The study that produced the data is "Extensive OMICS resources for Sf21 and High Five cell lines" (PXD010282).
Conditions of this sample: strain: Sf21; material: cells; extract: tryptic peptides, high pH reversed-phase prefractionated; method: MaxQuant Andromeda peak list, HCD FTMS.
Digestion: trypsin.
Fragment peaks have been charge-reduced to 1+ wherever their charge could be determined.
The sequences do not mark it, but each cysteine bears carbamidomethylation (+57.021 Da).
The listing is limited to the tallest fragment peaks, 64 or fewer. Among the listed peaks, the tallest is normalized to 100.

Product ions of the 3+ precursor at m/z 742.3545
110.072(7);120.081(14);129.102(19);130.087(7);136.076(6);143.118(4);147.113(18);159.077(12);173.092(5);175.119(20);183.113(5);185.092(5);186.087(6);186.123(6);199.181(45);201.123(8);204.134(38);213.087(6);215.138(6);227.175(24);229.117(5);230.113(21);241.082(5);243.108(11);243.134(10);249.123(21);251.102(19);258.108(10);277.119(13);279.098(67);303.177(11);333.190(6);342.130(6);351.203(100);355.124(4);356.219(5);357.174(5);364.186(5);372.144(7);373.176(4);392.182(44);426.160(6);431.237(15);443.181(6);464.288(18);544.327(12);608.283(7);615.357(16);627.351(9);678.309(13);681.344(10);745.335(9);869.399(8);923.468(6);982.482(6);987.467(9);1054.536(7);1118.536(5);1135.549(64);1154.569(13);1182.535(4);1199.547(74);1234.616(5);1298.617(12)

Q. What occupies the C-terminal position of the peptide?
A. R, that is, arginine.

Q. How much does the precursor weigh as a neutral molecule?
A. It comes to 2224.042 Da, via (m/z − 1.00728) × 3.

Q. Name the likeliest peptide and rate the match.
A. ILEEANQEVPDELHQM[Oxidation]ASR (almost certain, 99%)

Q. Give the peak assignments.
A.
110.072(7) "Imm-H";120.081(14) "none";129.102(19) "none";130.087(7) "none";136.076(6) "none";143.118(4) "none";147.113(18) "none";159.077(12) "none";173.092(5) "none";175.119(20) "y1";183.113(5) "none";185.092(5) "none";186.087(6) "none";186.123(6) "none";199.181(45) "a2";201.123(8) "none";204.134(38) "none";213.087(6) "none";215.138(6) "none";227.175(24) "b2";229.117(5) "none";230.113(21) "none";241.082(5) "none";243.108(11) "none";243.134(10) "none";249.123(21) "none";251.102(19) "none";258.108(10) "none";277.119(13) "none";279.098(67) "none";303.177(11) "none";333.190(6) "y3";342.130(6) "internal PDE";351.203(100) "none";355.124(4) "none";356.219(5) "b3";357.174(5) "internal QEV";364.186(5) "none";372.144(7) "none";373.176(4) "y6++";392.182(44) "none";426.160(6) "none";431.237(15) "none";443.181(6) "none";464.288(18) "none";544.327(12) "none";608.283(7) "y5";615.357(16) "none";627.351(9) "none";678.309(13) "none";681.344(10) "y6-CH4SO";745.335(9) "y6";869.399(8) "none";923.468(6) "y8-CH4SO";982.482(6) "none";987.467(9) "y8";1054.536(7) "none";1118.536(5) "none";1135.549(64) "y10-CH4SO";1154.569(13) "none";1182.535(4) "none";1199.547(74) "y10";1234.616(5) "y11-CH4SO";1298.617(12) "y11"

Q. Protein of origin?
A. RNA helicase (LOC118281703, A0A9R0DKA0, Spodoptera frugiperda), residues 624 to 642 (other genes whose proteins hold it: 1).